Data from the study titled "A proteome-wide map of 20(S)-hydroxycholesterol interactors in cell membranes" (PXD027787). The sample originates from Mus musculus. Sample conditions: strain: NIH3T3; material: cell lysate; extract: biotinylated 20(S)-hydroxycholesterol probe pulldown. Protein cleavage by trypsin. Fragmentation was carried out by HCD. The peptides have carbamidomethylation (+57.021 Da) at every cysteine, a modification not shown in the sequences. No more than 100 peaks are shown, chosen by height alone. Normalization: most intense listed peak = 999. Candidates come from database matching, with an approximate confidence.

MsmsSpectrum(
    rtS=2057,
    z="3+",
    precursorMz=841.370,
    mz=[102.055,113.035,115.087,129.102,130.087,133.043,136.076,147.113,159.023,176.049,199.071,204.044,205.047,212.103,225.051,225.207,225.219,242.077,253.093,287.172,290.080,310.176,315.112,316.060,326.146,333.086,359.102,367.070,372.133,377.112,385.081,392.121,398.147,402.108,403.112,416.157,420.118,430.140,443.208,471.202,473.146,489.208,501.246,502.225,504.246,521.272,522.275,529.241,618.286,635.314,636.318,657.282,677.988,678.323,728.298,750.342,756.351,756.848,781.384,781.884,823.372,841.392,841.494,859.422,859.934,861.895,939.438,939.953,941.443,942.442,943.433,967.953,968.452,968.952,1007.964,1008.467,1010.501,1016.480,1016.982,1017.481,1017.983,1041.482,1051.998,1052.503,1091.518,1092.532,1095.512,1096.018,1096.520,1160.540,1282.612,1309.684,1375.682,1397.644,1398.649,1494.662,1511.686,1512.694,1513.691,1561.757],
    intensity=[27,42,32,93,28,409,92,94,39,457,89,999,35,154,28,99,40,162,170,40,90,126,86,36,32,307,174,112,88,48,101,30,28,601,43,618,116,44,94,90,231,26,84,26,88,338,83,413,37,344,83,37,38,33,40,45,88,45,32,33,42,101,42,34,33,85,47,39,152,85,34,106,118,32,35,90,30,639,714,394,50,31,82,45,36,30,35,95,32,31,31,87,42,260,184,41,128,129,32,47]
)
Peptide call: [+43.0058]-CESAPGCGVWQRPMIDNPNYK - strong
PTMs: carbamylation on the N-terminus | Calculated monoisotopic mass: 2521.0937 Da | Matched intensity: 62% | Backbone bonds with an ion: 15 of 20 | From protein: Calnexin (Canx, P35564) | Precursor neutral mass: 2521.088 Da
What each peak is:
- 102.055: E immonium
- 129.102: y1-H2O
- 130.087: y1-NH3
- 133.043: C(cam) immonium
- 136.076: Y immonium
- 147.113: y1
- 176.049: a1
- 204.044: b1
- 205.047: b1 M+1
- 212.103: internal NP
- 310.176: y2
- 315.112: internal PGC
- 326.146: internal NPN
- 333.086: b2
- 372.133: internal PGCG
- 392.121: a3
- 402.108: b3-H2O
- 403.112: b3-H2O M+1
- 420.118: b3
- 471.202: internal PGCGV
- 473.146: b4-H2O
- 489.208: internal NPNY
- 504.246: y4-NH3
- 521.272: y4
- 522.275: y4 M+1
- 618.286: y5-NH3
- 635.314: y5
- 636.318: y5 M+1
- 657.282: internal PGCGVW
- 750.342: y6
- 781.384: y12++
- 781.884: y12++ M+1
- 859.422: y14++
- 939.438: y15++
- 967.953: y16++
- 968.452: y16++ M+1
- 968.952: y16++ M+2
- 1007.964: y17-NH3++
- 1016.480: y17++
- 1016.982: y17++ M+1
- 1017.481: y17++ M+2
- 1017.983: y17++ M+3
- 1051.998: y18++
- 1052.503: y18++ M+1
- 1091.518: y9
- 1095.512: y19++
- 1375.682: y11
- 1561.757: y12